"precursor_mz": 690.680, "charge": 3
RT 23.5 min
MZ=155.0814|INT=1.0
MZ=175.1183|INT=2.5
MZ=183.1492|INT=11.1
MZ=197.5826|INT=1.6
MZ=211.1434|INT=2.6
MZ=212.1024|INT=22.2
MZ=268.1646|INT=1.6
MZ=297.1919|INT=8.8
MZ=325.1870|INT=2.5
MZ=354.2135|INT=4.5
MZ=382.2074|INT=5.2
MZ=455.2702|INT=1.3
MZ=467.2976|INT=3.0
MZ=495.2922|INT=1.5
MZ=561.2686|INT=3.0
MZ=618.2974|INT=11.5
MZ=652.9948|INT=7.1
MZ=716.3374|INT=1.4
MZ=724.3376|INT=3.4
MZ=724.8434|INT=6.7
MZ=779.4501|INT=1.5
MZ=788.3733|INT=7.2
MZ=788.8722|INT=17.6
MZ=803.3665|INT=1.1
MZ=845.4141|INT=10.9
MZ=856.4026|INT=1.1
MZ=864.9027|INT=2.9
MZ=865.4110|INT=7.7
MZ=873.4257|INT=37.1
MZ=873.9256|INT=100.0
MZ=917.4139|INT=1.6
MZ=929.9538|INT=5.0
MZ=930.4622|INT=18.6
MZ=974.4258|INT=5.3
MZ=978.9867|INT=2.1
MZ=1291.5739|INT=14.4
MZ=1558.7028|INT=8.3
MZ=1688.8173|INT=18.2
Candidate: GGPLGIQRPGYGGGGQGGSQNR, 0.99
Modified residues: none; Explained intensity: 52%; Bond coverage: 12 of 21; Source protein: Transcription initiation factor TFIID subunit 10 (SMACR_00049, A0A8S8ZF43); Protein's organism: Sordaria macrospora; Stretches of unproven order: G1-P3, P9-Y11, G15-Q16, G18-N21
Assigned peaks: 175.1183 [y1] | 561.2686 [y5] | 618.2974 [y6] | 803.3665 [y8] | 917.4139 [y10] | 974.4258 [y11] | 1291.5739 [y14] | 724.3376 [y15(2+)] | 788.3733 [y16(2+)] | 1688.8173 [y17] | 873.4257 [y18(2+)] | 929.9538 [y19(2+)] | 212.1024 [b3] | 325.1870 [b4] | 382.2074 [b5] | 495.2922 [b6] | 779.4501 [b8] | 1558.7028 [y16-NH3] | 864.9027 [y18-NH3(2+)] | 297.1919 [a4] | 354.2135 [a5] | 467.2976 [a6] | 155.0814 [int(GP)] | 183.1492 [int(PL-CO)] | 211.1434 [int(PL)] | 268.1646 [int(GPL)] | 455.2702 [int(GIQR)]

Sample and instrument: The sample derives from Sordaria macrospora. Conditions of this sample: strain: R19027 (wild type); genotype: wild type; genome: PRJNA391581; material: mycelium; time: 7 days; medium: BMM liquid medium; method: trypsin digestion, pH 8. Digested with trypsin.